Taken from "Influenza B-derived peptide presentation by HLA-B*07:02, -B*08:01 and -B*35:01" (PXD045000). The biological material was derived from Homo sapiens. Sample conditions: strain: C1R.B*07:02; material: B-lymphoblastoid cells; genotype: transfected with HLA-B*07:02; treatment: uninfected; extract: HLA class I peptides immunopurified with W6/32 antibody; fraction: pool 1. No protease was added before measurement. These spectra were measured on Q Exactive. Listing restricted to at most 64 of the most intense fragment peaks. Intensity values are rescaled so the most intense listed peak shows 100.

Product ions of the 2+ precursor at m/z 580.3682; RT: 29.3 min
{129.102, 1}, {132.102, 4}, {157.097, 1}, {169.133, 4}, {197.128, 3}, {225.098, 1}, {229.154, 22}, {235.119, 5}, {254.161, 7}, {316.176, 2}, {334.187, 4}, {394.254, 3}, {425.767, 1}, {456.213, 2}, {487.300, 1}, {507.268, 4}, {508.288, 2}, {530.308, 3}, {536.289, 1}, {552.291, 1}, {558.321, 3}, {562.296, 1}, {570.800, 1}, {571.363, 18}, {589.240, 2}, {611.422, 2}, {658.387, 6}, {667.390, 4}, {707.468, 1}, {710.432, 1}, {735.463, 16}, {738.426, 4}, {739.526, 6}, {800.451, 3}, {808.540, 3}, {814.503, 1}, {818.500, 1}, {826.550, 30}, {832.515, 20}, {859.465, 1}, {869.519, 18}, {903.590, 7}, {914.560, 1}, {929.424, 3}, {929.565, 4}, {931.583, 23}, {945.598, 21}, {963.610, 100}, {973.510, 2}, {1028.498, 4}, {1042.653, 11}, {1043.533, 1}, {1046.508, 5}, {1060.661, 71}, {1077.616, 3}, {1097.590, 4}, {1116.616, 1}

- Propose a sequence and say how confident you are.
  1) VPHSKRLLPL [0.99]

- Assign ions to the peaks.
  132.102,y1
169.133,a2
197.128,b2
225.098,HS internal
229.154,y2
235.119,PH internal
316.176,b3-H2O
334.187,b3
571.363,p-H2O 2+
611.422,y5
739.526,y6
808.540,y7-H2O
818.500,b7
826.550,y7
903.590,a8
914.560,b8-NH3
931.583,b8
945.598,y8-H2O
963.610,y8
1042.653,y9-H2O
1060.661,y9

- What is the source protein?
  Mitochondrial outer membrane protein SLC25A46 (SLC25A46, Q96AG3), residues 252 to 261.

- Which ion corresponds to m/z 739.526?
  The peak at m/z 739.526 is assigned to y6, which represents the last 6 residues (KRLLPL), charge 1+.

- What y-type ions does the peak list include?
  y1, y2, y5, y6, y7, y8 and y9.